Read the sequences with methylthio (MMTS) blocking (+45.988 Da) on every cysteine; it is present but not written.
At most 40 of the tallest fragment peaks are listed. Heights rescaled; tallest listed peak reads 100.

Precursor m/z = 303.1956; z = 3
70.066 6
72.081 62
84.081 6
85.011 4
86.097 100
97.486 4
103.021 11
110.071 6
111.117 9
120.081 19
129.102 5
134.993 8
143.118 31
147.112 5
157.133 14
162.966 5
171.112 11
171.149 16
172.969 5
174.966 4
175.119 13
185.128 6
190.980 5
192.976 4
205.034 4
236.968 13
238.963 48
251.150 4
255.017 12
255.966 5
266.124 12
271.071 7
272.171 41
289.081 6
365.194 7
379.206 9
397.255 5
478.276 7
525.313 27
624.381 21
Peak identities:
147.112  y1 +K
397.255  y3 +HL
525.313  y5 +GA
624.381  y6 +V
185.128  b2 +LA
129.102  y1-18
157.133  a2
143.118  int. AV-28
171.112  int. AV
251.150  int. HL
266.124  int. GAH
365.194  int. VGAH
379.206  int. GAHL
72.081  immonium V
84.081  immonium K-17
86.097  immonium L/I
110.071  immonium H
Possible peptides:
* LAVVGAHLK	0.99
Precursor error: -0.1 ppm; Explained intensity: 57%; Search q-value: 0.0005; Neutral mass: 906.565 Da

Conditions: Sample: Saccharomyces cerevisiae. Sample details: material: whole cell lysate, affinity pulldown eluate; medium: YPD; time: mid-exponential phase. enzyme=trypsin. Measurements were performed with Q Exactive as the instrument.